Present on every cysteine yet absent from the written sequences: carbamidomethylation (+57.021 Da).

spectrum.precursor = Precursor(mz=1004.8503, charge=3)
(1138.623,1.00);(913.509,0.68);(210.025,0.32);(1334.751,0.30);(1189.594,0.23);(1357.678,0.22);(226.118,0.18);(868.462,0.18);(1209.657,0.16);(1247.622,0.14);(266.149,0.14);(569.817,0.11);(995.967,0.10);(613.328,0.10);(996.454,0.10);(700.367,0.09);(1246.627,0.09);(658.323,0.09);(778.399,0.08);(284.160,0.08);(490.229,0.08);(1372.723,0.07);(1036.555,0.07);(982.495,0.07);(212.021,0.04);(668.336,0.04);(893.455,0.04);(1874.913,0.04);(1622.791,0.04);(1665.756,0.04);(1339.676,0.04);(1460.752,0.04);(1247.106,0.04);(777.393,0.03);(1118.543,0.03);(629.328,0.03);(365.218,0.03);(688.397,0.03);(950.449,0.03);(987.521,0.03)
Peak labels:
m/z 688.397: y_6
m/z 913.509: y_8
m/z 1138.623: y_10
m/z 569.817: y_10++
m/z 1209.657: y_11
m/z 1372.723: y_12
m/z 490.229: b_5
m/z 658.323: b_7
m/z 868.462: b_9
m/z 1118.543: b_11
m/z 1189.594: b_12
m/z 1357.678: b_14
m/z 1874.913: b_19
m/z 1339.676: b_14-H2O
m/z 226.118: PQ internal
m/z 266.149: PAP internal
m/z 284.160: PVS internal
m/z 365.218: PAPV internal
m/z 629.328: PAPISY internal
m/z 668.336: PQSQQV internal
Best match: YSAPAPAPISYAPAPVSYAPQPQSQQVVK
Certainty: 90%
Calculated monoisotopic mass: 3011.5393 Da; Error: -3.4 ppm; Bonds covered: 11 of 28; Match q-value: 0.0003; Protein: LD43171p (Dmel\CG32564, Q8IR01); Protein positions: 298-326; Precursor neutral mass: 3011.529 Da

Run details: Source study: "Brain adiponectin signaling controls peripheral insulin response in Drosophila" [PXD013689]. organism=Drosophila melanogaster. Experimental condition: material: whole larvae lysate; extract: anti-Myc immunoprecipitation. Proteins were digested with trypsin. Acquired on Q Exactive.